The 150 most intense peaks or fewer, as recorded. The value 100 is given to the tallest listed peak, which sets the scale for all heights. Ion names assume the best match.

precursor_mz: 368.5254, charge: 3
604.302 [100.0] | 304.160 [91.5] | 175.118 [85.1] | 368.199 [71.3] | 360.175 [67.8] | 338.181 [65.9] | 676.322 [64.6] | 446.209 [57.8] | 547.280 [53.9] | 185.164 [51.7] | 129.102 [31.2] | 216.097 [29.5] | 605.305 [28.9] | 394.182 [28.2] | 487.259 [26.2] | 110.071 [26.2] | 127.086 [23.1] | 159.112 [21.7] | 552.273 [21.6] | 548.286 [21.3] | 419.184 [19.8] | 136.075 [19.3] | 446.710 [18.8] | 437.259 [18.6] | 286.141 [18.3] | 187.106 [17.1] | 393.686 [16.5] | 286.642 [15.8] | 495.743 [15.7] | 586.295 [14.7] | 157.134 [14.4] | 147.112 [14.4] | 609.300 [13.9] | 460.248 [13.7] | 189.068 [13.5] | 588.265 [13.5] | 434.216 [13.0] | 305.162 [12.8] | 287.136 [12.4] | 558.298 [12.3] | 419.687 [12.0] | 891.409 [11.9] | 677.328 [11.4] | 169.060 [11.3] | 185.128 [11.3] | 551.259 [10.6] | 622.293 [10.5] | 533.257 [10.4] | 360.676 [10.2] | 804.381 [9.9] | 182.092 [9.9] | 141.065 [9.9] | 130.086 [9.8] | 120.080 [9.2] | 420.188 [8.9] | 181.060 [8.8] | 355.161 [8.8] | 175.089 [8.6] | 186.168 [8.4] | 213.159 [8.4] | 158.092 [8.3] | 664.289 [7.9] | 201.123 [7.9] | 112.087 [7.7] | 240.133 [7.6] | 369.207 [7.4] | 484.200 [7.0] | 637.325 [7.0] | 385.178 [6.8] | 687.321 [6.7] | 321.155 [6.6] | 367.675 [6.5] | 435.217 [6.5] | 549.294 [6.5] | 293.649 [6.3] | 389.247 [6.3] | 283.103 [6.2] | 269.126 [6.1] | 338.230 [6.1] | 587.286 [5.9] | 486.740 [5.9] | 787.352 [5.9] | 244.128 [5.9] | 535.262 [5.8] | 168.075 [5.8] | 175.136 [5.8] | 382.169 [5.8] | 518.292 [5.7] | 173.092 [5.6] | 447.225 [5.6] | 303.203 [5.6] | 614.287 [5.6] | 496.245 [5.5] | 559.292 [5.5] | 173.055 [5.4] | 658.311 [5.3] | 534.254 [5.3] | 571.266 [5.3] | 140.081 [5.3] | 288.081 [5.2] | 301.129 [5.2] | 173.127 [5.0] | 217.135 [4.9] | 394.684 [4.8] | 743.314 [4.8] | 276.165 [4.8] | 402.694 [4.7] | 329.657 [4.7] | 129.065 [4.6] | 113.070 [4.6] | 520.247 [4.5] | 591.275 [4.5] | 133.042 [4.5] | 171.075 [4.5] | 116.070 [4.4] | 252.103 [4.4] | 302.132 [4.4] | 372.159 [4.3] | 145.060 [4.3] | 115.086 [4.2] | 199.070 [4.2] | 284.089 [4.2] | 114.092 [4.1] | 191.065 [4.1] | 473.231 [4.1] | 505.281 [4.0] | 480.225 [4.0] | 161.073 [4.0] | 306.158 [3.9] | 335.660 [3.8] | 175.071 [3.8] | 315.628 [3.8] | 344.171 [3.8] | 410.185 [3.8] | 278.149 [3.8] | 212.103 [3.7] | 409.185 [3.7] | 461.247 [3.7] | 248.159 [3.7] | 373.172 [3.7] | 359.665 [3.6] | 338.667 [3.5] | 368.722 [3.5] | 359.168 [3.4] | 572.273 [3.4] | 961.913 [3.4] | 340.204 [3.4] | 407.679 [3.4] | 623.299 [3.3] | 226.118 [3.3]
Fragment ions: y1 (175.12), y2 (304.16), y3 (419.18), y4 (547.28), y5 (676.32), y5^2 (338.67), y6 (804.38), y6^2 (402.69), y7 (891.41), y7^2 (446.21), y8^2 (495.74), b2 (213.16), y1-NH3 (158.09), y2-NH3 (287.14), y5-H2O (658.31), y5-H2O^2 (329.66), y6-NH3 (787.35), y6-H2O^2 (393.69), y6-NH3^2 (394.18), y8-H2O^2 (486.74), a2 (185.16), internal EKD-H2O (355.16), internal EKD (373.17), internal SQEK (473.23), immonium R-NH3 (112.09), a2 iso1 (186.17), y2 iso1 (305.16), y6-NH3^2 iso1 (394.68), y3 iso1 (420.19), y7^2 iso1 (446.71), y8^2 iso1 (496.25), y4 iso1 (548.29), y4 iso2 (549.29), y5 iso1 (677.33)
Matches:
#1 LVSQEKDER, 99%
Modifications: none | Chemical formula: C45H78N14O18 | Theoretical neutral mass: 1102.5619 Da | Cleavages seen: 8 of 8 | Protein match: Unconventional myosin-IXb (MYO9B, Q13459) | Taxon: Homo sapiens | Measured neutral mass: 1102.554 Da | Order not shown by the fragments: none

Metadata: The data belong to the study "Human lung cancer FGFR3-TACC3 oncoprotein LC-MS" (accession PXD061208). Source species: Homo sapiens. Conditions of this sample: strain: A549; material: cell lysate immunoprecipitate; genotype: FGFR3 overexpression; extract: anti-FLAG immunoprecipitation. Proteins were proteolysed with trypsin. The instrument was Orbitrap Exploris 480, and the fragmentation method was HCD.